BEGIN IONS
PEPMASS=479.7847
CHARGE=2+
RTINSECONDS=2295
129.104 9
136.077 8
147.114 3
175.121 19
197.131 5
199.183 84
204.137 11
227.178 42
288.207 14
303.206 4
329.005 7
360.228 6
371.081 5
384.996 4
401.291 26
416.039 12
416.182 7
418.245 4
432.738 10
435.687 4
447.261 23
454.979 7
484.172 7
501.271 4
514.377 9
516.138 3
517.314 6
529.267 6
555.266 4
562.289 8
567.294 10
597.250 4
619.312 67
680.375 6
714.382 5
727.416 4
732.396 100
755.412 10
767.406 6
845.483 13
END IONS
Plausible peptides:
  LIIGDSGVGK	40%
  LLIGDSGVGK	40%
  IILGDSGVGK	15%
Neutral mass: 957.555 Da
Peak annotations (first sequence): y1 = 147.114, y2 = 204.137, y3 = 303.206, y4 = 360.228, y5 = 447.261, y6 = 562.289, y7 = 619.312, y8 = 732.396, y9 = 845.483, b2 = 227.178, y1-H2O = 129.104, y8-H2O = 714.382, a2 = 199.183

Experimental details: The specimen is from Homo sapiens. Which fragmentation method? HCD.